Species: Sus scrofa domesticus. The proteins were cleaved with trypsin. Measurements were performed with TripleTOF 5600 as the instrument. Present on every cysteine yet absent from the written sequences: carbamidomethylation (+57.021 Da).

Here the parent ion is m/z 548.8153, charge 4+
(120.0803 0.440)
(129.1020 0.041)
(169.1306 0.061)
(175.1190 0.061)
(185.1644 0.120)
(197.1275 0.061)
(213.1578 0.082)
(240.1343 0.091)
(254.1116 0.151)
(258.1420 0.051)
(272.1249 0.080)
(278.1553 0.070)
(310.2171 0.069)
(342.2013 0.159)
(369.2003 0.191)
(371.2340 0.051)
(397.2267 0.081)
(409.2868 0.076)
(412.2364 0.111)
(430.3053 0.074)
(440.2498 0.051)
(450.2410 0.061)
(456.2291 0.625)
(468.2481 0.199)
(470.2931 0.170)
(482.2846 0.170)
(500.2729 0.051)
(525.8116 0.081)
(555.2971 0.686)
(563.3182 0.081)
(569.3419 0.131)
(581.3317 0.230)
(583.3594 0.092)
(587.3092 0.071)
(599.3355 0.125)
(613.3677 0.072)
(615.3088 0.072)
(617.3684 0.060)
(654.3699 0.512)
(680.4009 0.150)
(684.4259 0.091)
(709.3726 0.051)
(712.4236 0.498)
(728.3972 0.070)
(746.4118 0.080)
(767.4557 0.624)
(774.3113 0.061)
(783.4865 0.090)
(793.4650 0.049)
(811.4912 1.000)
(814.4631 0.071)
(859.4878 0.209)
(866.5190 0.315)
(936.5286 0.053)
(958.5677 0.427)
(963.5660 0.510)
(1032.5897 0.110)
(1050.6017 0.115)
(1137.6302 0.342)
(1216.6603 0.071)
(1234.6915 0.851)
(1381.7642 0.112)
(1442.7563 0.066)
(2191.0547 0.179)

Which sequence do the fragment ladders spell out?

The neutral mass calculated from the precursor m/z 548.8153 and charge 4+ is 2191.232 Da.

y series read C-terminus first; origin at water plus a proton (19.018):
y1 175.1190: +156.1012 = R
y3 369.2003: +194.0813 = a gap (could be G + H, in either order)
y4 456.2291: +87.0288 = S
y5 555.2971: +99.0680 = V
y6 654.3699: +99.0728 = V
y7 767.4557: +113.0858 = L/I
y8 866.5190: +99.0633 = V
y9 963.5660: +97.0470 = P
y10 1050.6017: +87.0357 = S
y11 1137.6302: +87.0285 = S
y12 1234.6915: +97.0613 = P
y13 1381.7642: +147.0727 = F
From the last y ion to the whole peptide (MH+): 810.48 = unidentified residues

We read the b series from the N-terminus, starting from a proton (1.007):
b2 213.1578: +212.1505 = a gap (could be L/I + V, in either order)
b3 342.2013: +129.0435 = E
b4 470.2931: +128.0918 = K
b6 712.4236: +242.1305 = a gap (could be E + L/I, or K + N, in either order)
b7 811.4912: +99.0676 = V
b8 958.5677: +147.0765 = F

Result: [gap 212.1505]EK[gap 242.1305]VFPSSPVLVVS[gap 194.0813]R, incomplete where a mass is shown. I and L are not distinguished.

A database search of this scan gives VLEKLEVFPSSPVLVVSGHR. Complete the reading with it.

- VL: calculated 212.152, observed 212.1505
- LE: calculated 242.127, observed 242.1305
- GH: calculated 194.080, observed 194.0813
The whole peptide comes to 2191.236 Da, against 2191.232 measured.

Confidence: 98%
Peak identities: 175.1190 (y1), 369.2003 (y3), 456.2291 (y4), 555.2971 (y5), 278.1553 (y5^2+), 654.3699 (y6), 767.4557 (y7), 866.5190 (y8), 963.5660 (y9), 482.2846 (y9^2+), 1050.6017 (y10), 525.8116 (y10^2+), 1137.6302 (y11), 1234.6915 (y12), 412.2364 (y12^3+), 1381.7642 (y13), 213.1578 (b2), 342.2013 (b3), 470.2931 (b4), 712.4236 (b6), 811.4912 (b7), 958.5677 (b8), 1032.5897 (y10-H2O), 1216.6603 (y12-H2O), 563.3182 (b10-NH3^2+), 185.1644 (a2), 684.4259 (a6), 197.1275 (internal PV), 254.1116 (internal PSS-H2O), 272.1249 (internal PSS), 468.2481 (internal PSSPV), 500.2729 (internal EKLE), 581.3317 (internal PSSPVL), 120.0803 (Imm-F)